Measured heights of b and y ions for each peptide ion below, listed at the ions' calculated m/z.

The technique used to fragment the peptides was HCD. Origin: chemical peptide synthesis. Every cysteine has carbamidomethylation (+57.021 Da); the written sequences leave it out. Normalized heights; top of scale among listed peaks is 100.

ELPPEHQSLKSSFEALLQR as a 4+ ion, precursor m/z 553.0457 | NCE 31
[175.119,15] <y1>;
[208.634,4] <y3^2>;
[243.134,13] <b2>;
[265.176,6] <y4^2>;
[303.178,29] <y2>;
[416.262,72] <y3>;
[525.783,2] <y9^2>;
[529.346,35] <y4>;
[548.634,5] <y14^3>;
[580.309,2] <b10^2>;
[589.830,4] <y10^2>;
[600.383,36] <y5>;
[623.999,34] <y16^3>;
[656.350,100] <y17^3>;
[667.341,1] <b12^2>;
[689.888,2] <y12^2>;
[729.425,16] <y6>;
[822.447,5] <y14^2>;
[876.494,8] <y7>;
[886.968,3] <y15^2>;
[935.495,7] <y16^2>;
[963.526,7] <y8>;
[1031.516,2] <b9>;
[1050.558,13] <y9>

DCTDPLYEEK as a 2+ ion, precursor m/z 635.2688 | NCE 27
[147.113,5] <y1>;
[276.065,57] <b2>;
[276.155,8] <y2>;
[377.113,7] <b3>;
[389.703,9] <y6^2>;
[405.198,12] <y3>;
[447.216,1] <y7^2>;
[492.139,12] <b4>;
[497.740,1] <y8^2>;
[568.261,17] <y4>;
[577.755,4] <y9^2>;
[589.192,1] <b5>;
[681.345,4] <y5>;
[702.276,3] <b6>;
[778.398,100] <y6>;
[865.340,3] <b7>;
[893.425,38] <y7>;
[994.473,73] <y8>;
[1123.425,1] <b9>

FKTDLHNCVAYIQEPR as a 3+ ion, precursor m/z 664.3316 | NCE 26
[175.119,1] <y1>;
[265.140,2] <y4^2>;
[272.172,29] <y2>;
[276.171,23] <b2>;
[321.682,5] <y5^2>;
[371.698,1] <b6^2>;
[377.218,1] <b3>;
[401.214,10] <y3>;
[403.214,5] <y6^2>;
[428.719,8] <b7^2>;
[492.245,6] <b4>;
[508.735,23] <b8^2>;
[529.273,42] <y4>;
[558.269,34] <b9^2>;
[568.282,1] <y9^2>;
[593.787,44] <b10^2>;
[605.329,2] <b5>;
[625.303,3] <y10^2>;
[642.357,40] <y5>;
[675.319,34] <b11^2>;
[693.833,13] <y11^2>;
[731.861,15] <b12^2>;
[742.388,8] <b6>;
[750.375,21] <y12^2>;
[795.890,6] <b13^2>;
[805.420,52] <y6>;
[807.888,9] <y13^2>;
[856.431,1] <b7>;
[858.412,100] <y14^2>;
[860.412,7] <b14^2>;
[876.457,73] <y7>;
[922.460,9] <y15^2>;
[975.526,11] <y8>;
[1016.462,3] <b8>;
[1115.530,4] <b9>;
[1135.556,7] <y9>;
[1186.567,5] <b10>;
[1249.599,7] <y10>;
[1349.631,3] <b11>

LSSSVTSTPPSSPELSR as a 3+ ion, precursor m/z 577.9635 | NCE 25
[175.119,4] <y1>;
[201.123,100] <b2>;
[288.155,3] <b3>;
[301.169,23] <y5^2>;
[344.685,3] <y6^2>;
[375.187,7] <b4>;
[375.235,3] <y3>;
[436.727,5] <y8^2>;
[474.256,6] <b5>;
[485.254,97] <y9^2>;
[535.777,7] <y10^2>;
[575.304,3] <b6>;
[579.293,3] <y11^2>;
[601.330,24] <y5>;
[763.383,5] <b8>;
[766.384,3] <y15^2>;
[775.394,7] <y7>;
[809.900,4] <y16^2>;
[872.447,33] <y8>;
[969.500,21] <y9>;
[1131.553,3] <b12>

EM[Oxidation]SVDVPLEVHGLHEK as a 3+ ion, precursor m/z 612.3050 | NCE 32
[147.113,3] <y1>;
[276.155,4] <y2>;
[277.085,7] <b2>;
[360.693,4] <y6^2>;
[364.117,2] <b3>;
[410.227,2] <y7^2>;
[413.214,6] <y3>;
[474.749,3] <y8^2>;
[526.298,2] <y4>;
[531.291,4] <y9^2>;
[578.213,1] <b5>;
[579.817,100] <y10^2>;
[583.320,12] <y5>;
[629.351,14] <y11^2>;
[677.281,1] <b6>;
[686.865,17] <y12^2>;
[720.379,16] <y6>;
[736.399,3] <y13^2>;
[779.915,6] <y14^2>;
[819.447,9] <y7>;
[948.490,11] <y8>;
[1061.574,5] <y9>;
[1158.627,27] <y10>;
[1257.695,1] <y11>;
[1372.722,1] <y12>

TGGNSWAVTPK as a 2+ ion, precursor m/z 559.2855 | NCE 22
[147.113,4] <y1>;
[159.076,29] <b2>;
[216.098,11] <b3>;
[244.166,72] <y2>;
[330.141,21] <b4>;
[345.213,100] <y3>;
[417.173,15] <b5>;
[444.282,14] <y4>;
[480.251,5] <y9^2>;
[508.762,6] <y10^2>;
[515.319,45] <y5>;
[603.252,7] <b6>;
[674.289,7] <b7>;
[701.398,43] <y6>;
[773.358,30] <b8>;
[788.430,44] <y7>;
[874.405,22] <b9>;
[902.473,14] <y8>;
[959.495,42] <y9>;
[971.458,1] <b10>;
[1016.516,14] <y10>

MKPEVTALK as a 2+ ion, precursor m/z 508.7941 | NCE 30
[147.113,3] <y1>;
[260.143,14] <b2>;
[260.197,2] <y2>;
[331.234,3] <y3>;
[357.195,1] <b3>;
[379.226,23] <y7^2>;
[432.282,5] <y4>;
[443.274,6] <y8^2>;
[531.350,5] <y5>;
[660.393,4] <y6>;
[757.445,100] <y7>;
[870.475,1] <b8>;
[885.540,2] <y8>